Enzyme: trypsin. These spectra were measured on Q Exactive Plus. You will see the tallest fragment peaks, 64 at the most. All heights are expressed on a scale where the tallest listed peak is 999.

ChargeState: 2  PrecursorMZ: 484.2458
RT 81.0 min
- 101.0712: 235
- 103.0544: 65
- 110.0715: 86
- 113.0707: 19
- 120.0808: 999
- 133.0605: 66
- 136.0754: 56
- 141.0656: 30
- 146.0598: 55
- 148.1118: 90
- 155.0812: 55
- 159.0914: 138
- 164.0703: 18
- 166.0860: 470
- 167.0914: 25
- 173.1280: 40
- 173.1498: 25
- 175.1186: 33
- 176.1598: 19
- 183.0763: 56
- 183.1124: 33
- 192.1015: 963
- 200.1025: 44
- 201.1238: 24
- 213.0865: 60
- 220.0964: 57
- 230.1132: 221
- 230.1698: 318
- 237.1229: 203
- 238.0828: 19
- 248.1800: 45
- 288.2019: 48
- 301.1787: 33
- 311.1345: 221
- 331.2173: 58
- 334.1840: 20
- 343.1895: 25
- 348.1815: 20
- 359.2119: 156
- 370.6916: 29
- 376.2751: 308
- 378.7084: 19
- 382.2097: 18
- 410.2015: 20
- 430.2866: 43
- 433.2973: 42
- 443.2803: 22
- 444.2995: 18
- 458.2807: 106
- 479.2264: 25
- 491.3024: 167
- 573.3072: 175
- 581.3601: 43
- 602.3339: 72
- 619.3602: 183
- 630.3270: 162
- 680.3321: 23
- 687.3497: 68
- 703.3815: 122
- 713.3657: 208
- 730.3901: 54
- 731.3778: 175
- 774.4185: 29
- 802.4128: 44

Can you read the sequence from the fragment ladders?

The precursor m/z of 484.2458 at charge 2+ translates to a neutral mass of 966.477 Da.

b ions, from the N-terminus, starting at a proton (1.007):
b1 359.2119: +358.2046 = E with the terminal +229.16
b2 458.2807: +99.0688 = V
b3 573.3072: +115.0265 = D
b4 630.3270: +57.0198 = G
b5 731.3778: +101.0508 = T
b6 802.4128: +71.0350 = A
Beyond the last b ion, up to the whole peptide (MH+, less water): 147.06 = F

Calculated mass 966.486 Da; matched peptide [TMT6plex]-EVDGTAF.

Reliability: strong
Fragment ions:
120.0808 imm. F
166.0860 y1
167.0914 y1 iso1
230.1132 internal-GTA
230.1698 tag ion
237.1229 y2
331.2173 a1
359.2119 b1
430.2866 a2
458.2807 b2
573.3072 b3
602.3339 a4
630.3270 b4
703.3815 a5
713.3657 b5-H2O
731.3778 b5
774.4185 a6
802.4128 b6